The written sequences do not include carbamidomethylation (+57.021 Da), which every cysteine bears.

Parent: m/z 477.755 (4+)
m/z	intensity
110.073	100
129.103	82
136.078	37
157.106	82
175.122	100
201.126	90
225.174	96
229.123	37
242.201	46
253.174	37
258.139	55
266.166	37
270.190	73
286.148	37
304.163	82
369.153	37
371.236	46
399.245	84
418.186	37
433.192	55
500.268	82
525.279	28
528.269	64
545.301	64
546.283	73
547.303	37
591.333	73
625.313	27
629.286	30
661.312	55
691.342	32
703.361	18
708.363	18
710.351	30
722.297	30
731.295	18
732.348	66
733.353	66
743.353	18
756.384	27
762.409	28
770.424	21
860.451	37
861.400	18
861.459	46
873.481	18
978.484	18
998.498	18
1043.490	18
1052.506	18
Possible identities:
1) RLEEQAALHKADIEER, 0.99
Mods: none
Formula: C80H134N26O28
Intensity explained: 38%
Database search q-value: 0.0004
Source protein: Plectin (Plec, Q9QXS1)
Protein positions: 2024-2039
Protein's organism: Mus musculus
Residues whose order the peaks leave open: R1-L2, Q5-H9, I13-E14
Fragment assignments: H immonium = 110.073, y1-H2O = 157.106, y1 = 175.122, a2 = 242.201, b2 = 270.190, y2-H2O = 286.148, y2 = 304.163, a3 = 371.236, b4 = 528.269, y4 = 546.283, y5 = 661.312, b6-NH3 = 710.351, y6 = 732.348, y7 = 860.451

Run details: Organism of origin: Mus musculus. Conditions of this sample: material: testis; genotype: pAcr-EGFP transgenic; extract: anti-GFP immunoprecipitation. Cleavage enzyme: trypsin. The instrument in this experiment was TripleTOF 5600.